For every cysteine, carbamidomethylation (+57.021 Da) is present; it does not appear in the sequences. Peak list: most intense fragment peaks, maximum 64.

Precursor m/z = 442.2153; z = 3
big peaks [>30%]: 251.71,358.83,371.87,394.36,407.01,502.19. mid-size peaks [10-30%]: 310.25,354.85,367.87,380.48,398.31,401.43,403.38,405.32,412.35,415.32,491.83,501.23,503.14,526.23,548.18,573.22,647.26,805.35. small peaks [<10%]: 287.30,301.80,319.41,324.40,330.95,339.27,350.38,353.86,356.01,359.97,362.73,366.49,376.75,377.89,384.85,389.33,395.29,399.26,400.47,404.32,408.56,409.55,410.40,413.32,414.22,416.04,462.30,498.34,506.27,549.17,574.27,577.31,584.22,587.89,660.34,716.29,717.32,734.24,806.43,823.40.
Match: EANHNVSAPYGR[+10.0083] (confidence 0.70)
Precursor neutral mass: 1323.624 Da
Fragment matches: y4 502.19 | y4++ 251.71 | y5 573.22 | y4 isotope 503.14 | b8++ 412.35 | b8-H2O 805.35 | y3 405.32 | y7++ 380.48 | b6-H2O 647.26 | b5-H2O 548.18 | y6 660.34 | y5 isotope 574.27 | b7++ 376.75 | b8 823.40 | b8-H2O isotope 806.43

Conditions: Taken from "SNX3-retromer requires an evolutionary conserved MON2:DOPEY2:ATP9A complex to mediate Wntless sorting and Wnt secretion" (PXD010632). The specimen is from Homo sapiens. The sample: strain: RPE-1; material: cell lysate; extract: GFP nanotrap immunoprecipitation; silac channels: GFP (light), GFP-SNX3 (medium), GFP-SNX12 (heavy). enzyme=trypsin. Spectra from LTQ Orbitrap Velos, fragmentation method CID. Low-resolution MS/MS; allow 0.5 m/z on fragment masses.